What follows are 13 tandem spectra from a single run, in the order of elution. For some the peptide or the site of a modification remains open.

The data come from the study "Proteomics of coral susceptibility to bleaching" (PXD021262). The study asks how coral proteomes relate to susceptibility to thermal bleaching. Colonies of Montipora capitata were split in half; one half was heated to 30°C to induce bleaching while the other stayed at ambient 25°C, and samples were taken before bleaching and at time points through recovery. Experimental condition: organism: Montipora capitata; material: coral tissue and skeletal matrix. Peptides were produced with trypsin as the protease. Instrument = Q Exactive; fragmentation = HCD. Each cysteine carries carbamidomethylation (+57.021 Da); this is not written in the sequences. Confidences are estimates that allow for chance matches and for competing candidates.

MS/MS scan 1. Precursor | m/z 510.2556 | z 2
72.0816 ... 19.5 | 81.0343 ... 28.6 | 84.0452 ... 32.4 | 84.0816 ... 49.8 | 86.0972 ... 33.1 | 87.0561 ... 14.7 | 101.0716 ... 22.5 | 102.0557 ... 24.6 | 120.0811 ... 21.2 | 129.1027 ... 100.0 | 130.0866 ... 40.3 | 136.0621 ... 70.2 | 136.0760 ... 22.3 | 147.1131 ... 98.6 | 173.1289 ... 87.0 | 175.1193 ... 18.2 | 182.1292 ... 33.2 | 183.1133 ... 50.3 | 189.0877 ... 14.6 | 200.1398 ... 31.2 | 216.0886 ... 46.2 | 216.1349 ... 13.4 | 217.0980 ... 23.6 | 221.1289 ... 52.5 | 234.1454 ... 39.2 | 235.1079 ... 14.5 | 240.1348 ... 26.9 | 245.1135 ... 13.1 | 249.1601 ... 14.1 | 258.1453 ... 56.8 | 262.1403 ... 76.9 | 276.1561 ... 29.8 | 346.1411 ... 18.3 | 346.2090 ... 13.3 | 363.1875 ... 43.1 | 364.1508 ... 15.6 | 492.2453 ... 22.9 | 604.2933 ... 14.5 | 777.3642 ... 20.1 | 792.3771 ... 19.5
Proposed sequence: QVSTEEAQK (75%)
Annotation:
- y1, 147.1131
- y3, 346.2090
- y5, 604.2933
- y7, 792.3771
- y1-H2O, 129.1027
- y1-NH3, 130.0866
- y2-NH3, 258.1453
- a1, 101.0716
- a2, 200.1398
- imm V, 72.0816
- imm E-H2O, 84.0452
- imm K-NH3, 84.0816
- imm E, 102.0557

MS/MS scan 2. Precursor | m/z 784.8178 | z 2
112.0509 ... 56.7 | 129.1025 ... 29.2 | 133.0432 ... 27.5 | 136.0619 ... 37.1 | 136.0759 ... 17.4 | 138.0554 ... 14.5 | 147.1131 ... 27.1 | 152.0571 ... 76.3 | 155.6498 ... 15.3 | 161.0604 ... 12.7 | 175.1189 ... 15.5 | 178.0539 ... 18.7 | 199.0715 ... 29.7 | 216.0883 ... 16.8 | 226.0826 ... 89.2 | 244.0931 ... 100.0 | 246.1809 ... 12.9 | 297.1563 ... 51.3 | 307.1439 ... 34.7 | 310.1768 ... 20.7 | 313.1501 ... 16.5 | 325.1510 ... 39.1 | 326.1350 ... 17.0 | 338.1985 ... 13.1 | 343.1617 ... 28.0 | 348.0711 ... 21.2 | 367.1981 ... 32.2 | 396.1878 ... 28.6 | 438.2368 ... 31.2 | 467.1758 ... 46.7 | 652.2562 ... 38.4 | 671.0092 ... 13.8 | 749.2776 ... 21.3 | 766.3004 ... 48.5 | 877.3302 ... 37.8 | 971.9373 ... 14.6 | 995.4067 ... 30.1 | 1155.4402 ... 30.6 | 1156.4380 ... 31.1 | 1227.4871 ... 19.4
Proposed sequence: ENVACTQNGQCCK (99%)
Annotation:
- y1, 147.1131
- y2, 307.1439
- y3, 467.1758
- y5, 652.2562
- y6, 766.3004
- y8, 995.4067
- y9, 1155.4402
- b2, 244.0931
- b3, 343.1617
- y1-H2O, 129.1025
- y6-NH3, 749.2776
- y7-NH3, 877.3302
- b2-H2O, 226.0826
- b3-H2O, 325.1510
- b3-NH3, 326.1350
- b4-H2O, 396.1878
- imm C(cam), 133.0432
- y9 M+1, 1156.4380

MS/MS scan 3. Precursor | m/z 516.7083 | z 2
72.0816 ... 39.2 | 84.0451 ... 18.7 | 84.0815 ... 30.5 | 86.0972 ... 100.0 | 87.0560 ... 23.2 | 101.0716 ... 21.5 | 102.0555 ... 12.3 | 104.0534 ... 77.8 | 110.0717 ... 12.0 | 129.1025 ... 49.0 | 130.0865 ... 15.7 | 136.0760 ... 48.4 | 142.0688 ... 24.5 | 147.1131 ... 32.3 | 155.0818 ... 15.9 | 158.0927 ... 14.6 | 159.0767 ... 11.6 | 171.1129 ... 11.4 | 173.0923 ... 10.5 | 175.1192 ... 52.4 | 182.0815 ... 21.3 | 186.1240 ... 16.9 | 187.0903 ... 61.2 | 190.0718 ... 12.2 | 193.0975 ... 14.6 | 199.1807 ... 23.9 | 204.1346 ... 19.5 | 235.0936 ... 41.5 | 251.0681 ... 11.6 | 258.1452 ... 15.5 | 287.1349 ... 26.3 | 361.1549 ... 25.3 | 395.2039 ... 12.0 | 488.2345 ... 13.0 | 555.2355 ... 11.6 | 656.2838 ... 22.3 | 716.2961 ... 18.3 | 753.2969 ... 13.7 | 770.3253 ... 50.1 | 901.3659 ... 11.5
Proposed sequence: MMNTCYGR (98%)
Annotation:
- y1, 175.1192
- y3, 395.2039
- y4, 555.2355
- y5, 656.2838
- y6, 770.3253
- y7, 901.3659
- y1-NH3, 158.0927
- y6-NH3, 753.2969
- a2, 235.0936
- imm N, 87.0560
- imm M, 104.0534
- imm Y, 136.0760

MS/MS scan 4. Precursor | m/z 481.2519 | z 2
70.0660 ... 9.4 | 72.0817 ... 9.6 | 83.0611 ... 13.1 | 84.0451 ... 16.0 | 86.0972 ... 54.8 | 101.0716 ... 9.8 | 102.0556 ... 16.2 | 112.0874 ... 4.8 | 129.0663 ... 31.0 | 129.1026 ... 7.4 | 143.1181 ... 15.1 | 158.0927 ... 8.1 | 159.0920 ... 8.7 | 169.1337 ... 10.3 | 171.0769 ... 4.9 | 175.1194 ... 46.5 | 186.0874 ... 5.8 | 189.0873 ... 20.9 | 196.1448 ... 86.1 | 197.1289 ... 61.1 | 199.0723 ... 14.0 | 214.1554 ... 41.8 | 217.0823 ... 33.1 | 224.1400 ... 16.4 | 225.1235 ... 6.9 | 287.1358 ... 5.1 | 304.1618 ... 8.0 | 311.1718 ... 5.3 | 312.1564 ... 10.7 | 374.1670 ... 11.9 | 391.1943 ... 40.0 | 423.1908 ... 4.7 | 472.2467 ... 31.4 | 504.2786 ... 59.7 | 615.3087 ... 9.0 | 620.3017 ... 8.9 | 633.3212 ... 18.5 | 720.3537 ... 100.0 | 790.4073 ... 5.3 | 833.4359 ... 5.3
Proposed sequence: QISEISER (99%)
Annotation:
- y1, 175.1194
- y2, 304.1618
- y3, 391.1943
- y4, 504.2786
- y5, 633.3212
- y6, 720.3537
- y7, 833.4359
- y1-NH3, 158.0927
- y2-NH3, 287.1358
- y3-NH3, 374.1670
- y5-H2O, 615.3087
- b2-H2O, 224.1400
- b2-NH3, 225.1235
- b3-H2O, 311.1718
- b3-NH3, 312.1564
- a1, 101.0716
- a2, 214.1554
- precursor-H2O^2+, 472.2467
- SE-CO internal, 189.0873
- SE-H2O internal, 199.0723
- SE internal, 217.0823
- imm E-H2O, 84.0451
- imm L/I, 86.0972
- imm E, 102.0556
- imm R-NH3, 112.0874

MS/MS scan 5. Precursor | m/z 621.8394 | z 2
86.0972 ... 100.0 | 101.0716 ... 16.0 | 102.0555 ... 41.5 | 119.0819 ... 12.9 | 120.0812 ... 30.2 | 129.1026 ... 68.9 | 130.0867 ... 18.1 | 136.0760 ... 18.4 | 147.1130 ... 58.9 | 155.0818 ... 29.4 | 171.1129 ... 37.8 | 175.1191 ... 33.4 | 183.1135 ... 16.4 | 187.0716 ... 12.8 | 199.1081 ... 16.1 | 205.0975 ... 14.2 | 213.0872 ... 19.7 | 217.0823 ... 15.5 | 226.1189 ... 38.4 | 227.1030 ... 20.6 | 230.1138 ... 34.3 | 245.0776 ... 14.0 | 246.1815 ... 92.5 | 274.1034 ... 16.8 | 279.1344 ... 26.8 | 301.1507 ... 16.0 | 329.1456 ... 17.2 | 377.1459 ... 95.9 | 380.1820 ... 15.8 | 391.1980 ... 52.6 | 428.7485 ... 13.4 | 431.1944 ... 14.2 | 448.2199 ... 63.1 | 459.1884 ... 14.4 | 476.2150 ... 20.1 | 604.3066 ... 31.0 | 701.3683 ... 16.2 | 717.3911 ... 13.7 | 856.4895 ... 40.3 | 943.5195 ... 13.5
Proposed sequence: unidentified

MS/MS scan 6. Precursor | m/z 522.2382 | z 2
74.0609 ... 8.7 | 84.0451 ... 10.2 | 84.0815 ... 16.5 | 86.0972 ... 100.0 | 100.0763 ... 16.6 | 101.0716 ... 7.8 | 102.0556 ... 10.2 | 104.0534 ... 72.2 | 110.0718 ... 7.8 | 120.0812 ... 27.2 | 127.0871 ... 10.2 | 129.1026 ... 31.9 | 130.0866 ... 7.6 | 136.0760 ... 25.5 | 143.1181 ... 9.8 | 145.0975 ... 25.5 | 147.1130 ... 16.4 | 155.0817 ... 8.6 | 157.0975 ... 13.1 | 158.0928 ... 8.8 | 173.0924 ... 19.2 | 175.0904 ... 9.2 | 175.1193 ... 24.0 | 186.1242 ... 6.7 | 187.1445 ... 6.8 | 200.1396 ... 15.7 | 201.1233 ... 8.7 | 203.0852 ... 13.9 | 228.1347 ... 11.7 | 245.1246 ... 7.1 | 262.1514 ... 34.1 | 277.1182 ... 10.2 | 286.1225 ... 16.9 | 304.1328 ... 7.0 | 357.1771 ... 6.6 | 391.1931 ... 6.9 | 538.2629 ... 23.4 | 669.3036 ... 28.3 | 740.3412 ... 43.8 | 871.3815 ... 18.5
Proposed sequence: TAMASQFCK (85%)
Annotation:
- y1, 147.1130
- y5, 669.3036
- y6, 740.3412
- y7, 871.3815
- b2, 173.0924
- b3, 304.1328
- y1-H2O, 129.1026
- y1-NH3, 130.0866
- b2-H2O, 155.0817
- b3-H2O, 286.1225
- a1, 74.0609
- a2, 145.0975
- imm Q-NH3, 84.0451
- imm K-NH3, 84.0815
- imm Q, 101.0716
- imm M, 104.0534
- imm F, 120.0812

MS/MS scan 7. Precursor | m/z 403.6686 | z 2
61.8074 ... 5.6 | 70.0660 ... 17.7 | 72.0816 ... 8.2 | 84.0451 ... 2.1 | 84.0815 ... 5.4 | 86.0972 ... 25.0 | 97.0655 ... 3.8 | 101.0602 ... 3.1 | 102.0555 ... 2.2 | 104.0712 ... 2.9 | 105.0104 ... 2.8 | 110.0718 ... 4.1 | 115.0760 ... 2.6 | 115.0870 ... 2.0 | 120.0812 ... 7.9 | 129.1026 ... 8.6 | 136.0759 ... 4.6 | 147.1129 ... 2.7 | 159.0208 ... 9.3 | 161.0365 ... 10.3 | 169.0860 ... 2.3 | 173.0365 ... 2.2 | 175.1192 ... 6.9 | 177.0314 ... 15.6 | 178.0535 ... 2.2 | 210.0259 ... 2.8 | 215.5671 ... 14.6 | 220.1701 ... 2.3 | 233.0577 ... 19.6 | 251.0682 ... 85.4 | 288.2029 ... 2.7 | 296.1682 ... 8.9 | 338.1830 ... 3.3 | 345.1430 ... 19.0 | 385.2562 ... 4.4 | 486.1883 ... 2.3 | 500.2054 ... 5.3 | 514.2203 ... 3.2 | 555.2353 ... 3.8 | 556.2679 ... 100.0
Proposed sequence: none found

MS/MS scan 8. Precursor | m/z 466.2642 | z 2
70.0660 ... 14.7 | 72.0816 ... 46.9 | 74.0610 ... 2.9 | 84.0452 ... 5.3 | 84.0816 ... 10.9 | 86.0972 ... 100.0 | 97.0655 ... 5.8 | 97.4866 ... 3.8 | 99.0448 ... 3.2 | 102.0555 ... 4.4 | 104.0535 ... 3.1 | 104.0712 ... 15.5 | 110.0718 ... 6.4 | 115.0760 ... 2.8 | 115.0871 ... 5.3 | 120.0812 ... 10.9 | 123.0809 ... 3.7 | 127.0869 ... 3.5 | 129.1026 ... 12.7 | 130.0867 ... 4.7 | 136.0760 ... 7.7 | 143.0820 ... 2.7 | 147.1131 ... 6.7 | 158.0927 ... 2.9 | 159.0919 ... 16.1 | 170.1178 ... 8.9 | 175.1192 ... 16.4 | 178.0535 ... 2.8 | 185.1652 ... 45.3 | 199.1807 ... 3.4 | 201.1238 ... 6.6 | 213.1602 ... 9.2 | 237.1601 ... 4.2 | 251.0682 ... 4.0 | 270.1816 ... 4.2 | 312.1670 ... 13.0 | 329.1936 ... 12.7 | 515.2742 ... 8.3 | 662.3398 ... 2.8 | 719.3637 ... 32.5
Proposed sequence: VIGFWPGR (75%)
Annotation:
- y1, 175.1192
- y3, 329.1936
- y4, 515.2742
- y5, 662.3398
- y6, 719.3637
- b2, 213.1602
- b3, 270.1816
- y1-NH3, 158.0927
- y3-NH3, 312.1670
- a2, 185.1652
- imm P, 70.0660
- imm V, 72.0816
- imm L/I, 86.0972
- imm F, 120.0812
- imm W, 159.0919

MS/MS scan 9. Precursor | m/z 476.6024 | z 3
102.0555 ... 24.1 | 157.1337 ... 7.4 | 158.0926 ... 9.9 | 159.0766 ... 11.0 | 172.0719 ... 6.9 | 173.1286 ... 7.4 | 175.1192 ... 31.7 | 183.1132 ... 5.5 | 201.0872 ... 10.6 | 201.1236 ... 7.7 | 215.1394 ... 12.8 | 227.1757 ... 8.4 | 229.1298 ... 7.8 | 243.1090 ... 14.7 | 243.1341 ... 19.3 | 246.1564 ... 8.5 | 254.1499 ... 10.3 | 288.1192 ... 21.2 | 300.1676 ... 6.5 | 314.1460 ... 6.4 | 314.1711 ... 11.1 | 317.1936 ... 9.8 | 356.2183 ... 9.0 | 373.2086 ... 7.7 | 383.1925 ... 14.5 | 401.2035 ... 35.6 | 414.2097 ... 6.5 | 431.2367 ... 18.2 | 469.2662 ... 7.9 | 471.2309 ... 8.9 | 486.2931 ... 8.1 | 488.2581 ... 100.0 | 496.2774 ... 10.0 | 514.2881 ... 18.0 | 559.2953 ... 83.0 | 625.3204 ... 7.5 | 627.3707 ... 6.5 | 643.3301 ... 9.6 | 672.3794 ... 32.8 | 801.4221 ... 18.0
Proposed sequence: no confident match

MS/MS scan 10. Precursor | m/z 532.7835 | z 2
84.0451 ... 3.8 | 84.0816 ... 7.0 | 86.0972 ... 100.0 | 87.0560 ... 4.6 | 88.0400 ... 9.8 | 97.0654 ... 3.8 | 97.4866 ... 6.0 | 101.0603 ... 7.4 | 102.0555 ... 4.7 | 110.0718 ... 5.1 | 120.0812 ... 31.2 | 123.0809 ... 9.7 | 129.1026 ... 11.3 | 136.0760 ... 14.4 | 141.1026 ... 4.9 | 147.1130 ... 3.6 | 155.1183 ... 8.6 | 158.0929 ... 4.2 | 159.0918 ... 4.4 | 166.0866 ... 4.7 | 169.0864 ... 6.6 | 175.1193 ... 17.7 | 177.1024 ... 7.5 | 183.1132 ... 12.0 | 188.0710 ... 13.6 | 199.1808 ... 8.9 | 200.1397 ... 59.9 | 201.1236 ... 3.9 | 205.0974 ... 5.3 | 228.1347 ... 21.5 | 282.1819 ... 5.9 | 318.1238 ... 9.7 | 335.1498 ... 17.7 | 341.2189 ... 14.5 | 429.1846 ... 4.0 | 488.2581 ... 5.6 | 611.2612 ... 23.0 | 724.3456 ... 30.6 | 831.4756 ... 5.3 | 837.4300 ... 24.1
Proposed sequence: NLLIFECR (80%)
Annotation:
- y1, 175.1193
- y2, 335.1498
- y4, 611.2612
- y5, 724.3456
- y6, 837.4300
- b2, 228.1347
- b3, 341.2189
- y1-NH3, 158.0929
- y2-NH3, 318.1238
- a1, 87.0560
- a2, 200.1397
- imm E-H2O, 84.0451
- imm L/I, 86.0972
- imm E, 102.0555
- imm F, 120.0812

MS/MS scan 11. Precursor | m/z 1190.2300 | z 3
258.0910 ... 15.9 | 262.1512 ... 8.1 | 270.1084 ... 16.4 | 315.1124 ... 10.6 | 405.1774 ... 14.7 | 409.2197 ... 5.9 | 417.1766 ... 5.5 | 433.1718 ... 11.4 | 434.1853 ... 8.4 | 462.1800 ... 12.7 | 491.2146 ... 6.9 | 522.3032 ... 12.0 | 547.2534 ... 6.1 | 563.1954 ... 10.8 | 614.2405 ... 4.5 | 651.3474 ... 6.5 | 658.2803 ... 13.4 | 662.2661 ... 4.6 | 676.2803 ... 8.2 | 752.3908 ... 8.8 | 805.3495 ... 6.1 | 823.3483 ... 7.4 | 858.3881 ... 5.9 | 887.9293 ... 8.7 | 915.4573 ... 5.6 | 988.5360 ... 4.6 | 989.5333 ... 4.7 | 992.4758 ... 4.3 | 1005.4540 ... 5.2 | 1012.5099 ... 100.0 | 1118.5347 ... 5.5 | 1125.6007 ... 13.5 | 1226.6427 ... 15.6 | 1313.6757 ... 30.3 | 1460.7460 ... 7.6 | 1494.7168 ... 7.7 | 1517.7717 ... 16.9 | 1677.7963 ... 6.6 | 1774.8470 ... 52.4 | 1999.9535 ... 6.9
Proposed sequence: no reliable match

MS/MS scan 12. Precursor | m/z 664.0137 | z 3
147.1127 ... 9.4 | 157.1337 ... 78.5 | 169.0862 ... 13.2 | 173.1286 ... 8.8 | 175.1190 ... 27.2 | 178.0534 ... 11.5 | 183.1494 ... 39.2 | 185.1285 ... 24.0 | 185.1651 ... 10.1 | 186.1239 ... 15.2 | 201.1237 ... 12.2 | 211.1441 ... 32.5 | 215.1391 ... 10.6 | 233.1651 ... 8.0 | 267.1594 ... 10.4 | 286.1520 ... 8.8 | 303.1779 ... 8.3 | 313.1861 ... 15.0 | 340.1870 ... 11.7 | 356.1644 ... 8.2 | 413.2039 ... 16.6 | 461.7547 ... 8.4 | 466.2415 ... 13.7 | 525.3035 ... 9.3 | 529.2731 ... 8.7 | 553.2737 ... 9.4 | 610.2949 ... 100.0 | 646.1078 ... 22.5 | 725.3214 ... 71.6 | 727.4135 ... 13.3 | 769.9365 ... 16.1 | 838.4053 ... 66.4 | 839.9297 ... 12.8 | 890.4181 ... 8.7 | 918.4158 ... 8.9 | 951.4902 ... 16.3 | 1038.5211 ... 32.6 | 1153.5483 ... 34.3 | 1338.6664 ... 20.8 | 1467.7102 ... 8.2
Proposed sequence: none found

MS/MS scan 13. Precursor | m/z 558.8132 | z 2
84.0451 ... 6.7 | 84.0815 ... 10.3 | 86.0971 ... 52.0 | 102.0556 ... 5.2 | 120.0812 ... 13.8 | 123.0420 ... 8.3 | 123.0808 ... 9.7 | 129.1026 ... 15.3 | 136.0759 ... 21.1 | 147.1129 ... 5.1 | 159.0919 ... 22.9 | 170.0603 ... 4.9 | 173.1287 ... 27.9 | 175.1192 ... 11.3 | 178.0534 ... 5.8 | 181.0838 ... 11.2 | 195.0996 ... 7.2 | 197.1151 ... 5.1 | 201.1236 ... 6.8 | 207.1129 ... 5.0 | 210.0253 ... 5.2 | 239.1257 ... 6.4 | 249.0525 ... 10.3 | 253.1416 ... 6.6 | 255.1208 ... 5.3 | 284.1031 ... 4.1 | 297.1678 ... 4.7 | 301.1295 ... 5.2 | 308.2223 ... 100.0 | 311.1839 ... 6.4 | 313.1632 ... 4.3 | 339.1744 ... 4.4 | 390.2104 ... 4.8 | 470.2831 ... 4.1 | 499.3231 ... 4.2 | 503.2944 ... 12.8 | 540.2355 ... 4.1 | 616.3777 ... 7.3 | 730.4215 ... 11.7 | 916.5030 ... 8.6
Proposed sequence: SIWNILQSR (85%); alternatively SLWNLAREK (10%)
Different peptides fit this precursor.
Annotation, assuming the first:
- y1, 175.1192
- y3, 390.2104
- y4, 503.2944
- y5, 616.3777
- y6, 730.4215
- y7, 916.5030
- b2, 201.1236
- a2, 173.1287
- imm Q-NH3, 84.0451
- imm L/I, 86.0971
- imm W, 159.0919